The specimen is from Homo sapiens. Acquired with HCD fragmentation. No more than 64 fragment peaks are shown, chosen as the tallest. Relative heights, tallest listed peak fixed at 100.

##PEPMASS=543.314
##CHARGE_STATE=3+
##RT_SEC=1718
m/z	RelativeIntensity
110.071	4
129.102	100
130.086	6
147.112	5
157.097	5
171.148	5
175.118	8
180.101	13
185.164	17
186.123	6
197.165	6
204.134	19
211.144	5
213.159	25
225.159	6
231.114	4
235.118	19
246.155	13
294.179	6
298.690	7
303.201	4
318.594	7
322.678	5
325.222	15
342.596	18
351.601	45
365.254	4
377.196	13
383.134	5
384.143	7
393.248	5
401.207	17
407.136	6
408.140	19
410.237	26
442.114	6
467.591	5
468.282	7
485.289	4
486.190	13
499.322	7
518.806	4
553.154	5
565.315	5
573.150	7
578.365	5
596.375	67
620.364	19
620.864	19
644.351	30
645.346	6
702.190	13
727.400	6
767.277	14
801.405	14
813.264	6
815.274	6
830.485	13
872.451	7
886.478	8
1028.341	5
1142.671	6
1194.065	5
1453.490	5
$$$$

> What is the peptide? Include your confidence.
KIM(ox)PPSKPHPPVVGK, 99%

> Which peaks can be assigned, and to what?
147.112 → y1
204.134 → y2
303.201 → y3
499.322 → y5
596.375 → y6
298.690 → y6++
830.485 → y8
1142.671 → y11
620.364 → y12++
565.315 → b10++
129.102 → y1-H2O
130.086 → y1-NH3
186.123 → y2-H2O
225.159 → b2-NH3
325.222 → b3-CH4SO
294.179 → internal PPV
393.248 → internal PPVV
410.237 → internal PPSK
644.351 → internal PPSKPH
110.071 → Imm-H
620.864 → y12++ isotope

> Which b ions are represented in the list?
b10.